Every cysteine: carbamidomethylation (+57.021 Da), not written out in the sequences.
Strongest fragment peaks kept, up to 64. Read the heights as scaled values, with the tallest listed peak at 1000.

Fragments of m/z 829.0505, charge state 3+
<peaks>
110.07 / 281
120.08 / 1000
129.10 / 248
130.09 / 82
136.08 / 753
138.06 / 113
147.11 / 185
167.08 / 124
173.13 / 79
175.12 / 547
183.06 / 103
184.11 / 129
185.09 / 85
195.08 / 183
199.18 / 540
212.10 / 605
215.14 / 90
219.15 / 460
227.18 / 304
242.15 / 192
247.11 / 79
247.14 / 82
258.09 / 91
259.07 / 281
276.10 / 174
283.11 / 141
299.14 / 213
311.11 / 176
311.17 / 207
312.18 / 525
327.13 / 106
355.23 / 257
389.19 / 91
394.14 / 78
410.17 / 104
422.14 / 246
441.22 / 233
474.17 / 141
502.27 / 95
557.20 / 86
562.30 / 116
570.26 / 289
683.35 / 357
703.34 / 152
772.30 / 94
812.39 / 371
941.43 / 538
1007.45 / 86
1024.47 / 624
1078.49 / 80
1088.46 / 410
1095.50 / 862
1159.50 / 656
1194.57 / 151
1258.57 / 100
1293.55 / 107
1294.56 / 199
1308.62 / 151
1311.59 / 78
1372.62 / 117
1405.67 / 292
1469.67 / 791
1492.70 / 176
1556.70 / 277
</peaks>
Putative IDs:
1. ILQM[+15.9949]YYTSPNVAM[+15.9949]EELEEHR [99%]
Chemical formula: C107H165N27O37S2 | Mass error: -0.2 ppm | Precursor neutral mass: 2484.130 Da | Residues whose order the peaks leave open: Y5-T7
Annotation:
ion	m/z
y9-CH4SO	1095.50
y12	1469.67
Y immonium	136.08
y9	1159.50
y8-CH4SO	1024.47
internal-PN	212.10
y1	175.12
a2	199.18
y7	941.43
y2	312.18
y8	1088.46
y6	812.39
y5	683.35
b2	227.18
y12-CH4SO	1405.67
y4	570.26
H immonium	110.07
y13	1556.70
b3	355.23
y3	441.22
internal-YY-CO	299.14
internal-PNV	311.17
internal-LQ	242.15
y13-CH4SO	1492.70
internal-M[+15.9949]Y	311.11
internal-QM[+15.9949]	276.10
b11-H2O	1308.62
y10-CH4SO	1194.57
internal-M[+15.9949]Y-CO	283.11
internal-M[+15.9949]YY	474.17
internal-PN-CO	184.11
internal-SP-H2O	167.08
y11	1372.62
internal-YY	327.13
y10	1258.57
b4	502.27
internal-LQM[+15.9949]	389.19
internal-SP	185.09

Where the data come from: Species listed for the study: Spodoptera frugiperda and Trichoplusia ni. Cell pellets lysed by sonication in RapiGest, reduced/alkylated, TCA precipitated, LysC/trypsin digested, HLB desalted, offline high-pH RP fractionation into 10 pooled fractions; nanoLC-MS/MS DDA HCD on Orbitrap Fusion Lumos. The sample: strain: Sf21; material: cells; extract: tryptic peptides, high pH reversed-phase prefractionated; method: MaxQuant Andromeda peak list, HCD FTMS. Proteolysis: trypsin. Where isotope peaks gave a fragment's charge, it was converted to its singly charged m/z.